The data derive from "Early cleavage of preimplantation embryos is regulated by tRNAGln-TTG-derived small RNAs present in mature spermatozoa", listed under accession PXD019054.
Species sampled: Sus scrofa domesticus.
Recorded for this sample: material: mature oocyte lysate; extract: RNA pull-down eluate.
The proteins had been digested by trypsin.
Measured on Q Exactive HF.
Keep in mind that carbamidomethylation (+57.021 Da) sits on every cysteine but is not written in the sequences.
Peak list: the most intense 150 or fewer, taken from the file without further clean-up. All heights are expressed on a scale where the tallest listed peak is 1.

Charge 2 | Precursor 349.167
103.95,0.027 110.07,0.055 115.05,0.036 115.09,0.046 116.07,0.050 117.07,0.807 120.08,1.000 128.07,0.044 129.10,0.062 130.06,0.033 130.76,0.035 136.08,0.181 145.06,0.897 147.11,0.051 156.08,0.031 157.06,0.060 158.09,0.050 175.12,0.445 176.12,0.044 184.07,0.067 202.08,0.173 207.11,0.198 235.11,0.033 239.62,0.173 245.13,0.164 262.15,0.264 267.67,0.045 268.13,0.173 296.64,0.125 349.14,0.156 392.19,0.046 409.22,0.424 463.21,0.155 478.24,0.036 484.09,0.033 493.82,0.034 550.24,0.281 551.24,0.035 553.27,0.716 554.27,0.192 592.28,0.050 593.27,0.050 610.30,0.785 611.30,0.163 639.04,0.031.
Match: SGGSFSR (confidence 99%)
Mods: none; Explained intensity: 83%; Cleavages seen: 6 of 6; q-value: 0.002; Observed mass: 696.319 Da; Residues the ladder does not order: none
Peaks accounted for:
  115.05 int. GG
  117.07 a2
  120.08 imm(F)
  145.06 b2
  158.09 y1-NH3
  175.12 y1
  176.12 y1 iso1
  184.07 b3-H2O
  202.08 b3
  207.11 int. SF-CO
  235.11 int. SF
  239.62 y4-H2O(2+)
  245.13 y2-NH3
  262.15 y2
  268.13 y5-H2O(2+)
  296.64 y6-H2O(2+)
  392.19 y3-NH3
  409.22 y3
  478.24 y4-H2O
  553.27 y5
  554.27 y5 iso1
  593.27 y6-NH3
  610.30 y6
  611.30 y6 iso1